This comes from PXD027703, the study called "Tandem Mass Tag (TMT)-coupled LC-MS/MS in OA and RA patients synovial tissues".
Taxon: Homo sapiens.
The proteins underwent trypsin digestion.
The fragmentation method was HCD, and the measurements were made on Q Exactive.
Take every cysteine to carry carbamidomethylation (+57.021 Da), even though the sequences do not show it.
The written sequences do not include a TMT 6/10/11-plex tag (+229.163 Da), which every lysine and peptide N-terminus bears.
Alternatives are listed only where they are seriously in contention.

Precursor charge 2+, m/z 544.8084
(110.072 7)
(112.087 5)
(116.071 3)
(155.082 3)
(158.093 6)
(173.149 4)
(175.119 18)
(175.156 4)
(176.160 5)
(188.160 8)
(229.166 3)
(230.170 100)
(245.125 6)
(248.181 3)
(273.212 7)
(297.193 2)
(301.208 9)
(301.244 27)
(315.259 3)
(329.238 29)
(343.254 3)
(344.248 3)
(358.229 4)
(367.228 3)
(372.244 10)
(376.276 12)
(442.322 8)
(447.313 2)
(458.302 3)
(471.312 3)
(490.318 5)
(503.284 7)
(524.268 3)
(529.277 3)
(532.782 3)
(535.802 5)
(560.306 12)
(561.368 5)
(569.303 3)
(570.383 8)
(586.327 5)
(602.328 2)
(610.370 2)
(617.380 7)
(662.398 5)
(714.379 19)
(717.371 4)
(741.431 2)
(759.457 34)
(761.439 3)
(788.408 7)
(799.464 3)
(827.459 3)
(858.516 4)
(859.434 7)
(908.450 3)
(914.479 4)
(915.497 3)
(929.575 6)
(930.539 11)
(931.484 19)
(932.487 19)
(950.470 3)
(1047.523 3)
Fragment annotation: 175.119 -> y1, 586.327 -> y6, 717.371 -> y7, 788.408 -> y8, 301.208 -> b1, 372.244 -> b2, 503.284 -> b3, 560.306 -> b4, 714.379 -> b6, 827.459 -> b7, 158.093 -> y1-NH3, 245.125 -> y2-NH3, 569.303 -> y6-NH3, 273.212 -> a1, 344.248 -> a2, 799.464 -> a7, 535.802 -> precursor-H2O++, 112.087 -> immonium R-NH3, 230.170 -> tag ion
Suggested sequence: AAMGPGISR [0.99]
Elemental formula: C43[13C]4H82N13[15N]O13S
Precursor mass error: +1.0 ppm
Matched intensity: 43%
Backbone bonds with an ion: 7 of 8
From protein: Phosphopentomutase (PGM2, Q96G03)
Protein's organism: Homo sapiens
Neutral mass: 1087.602 Da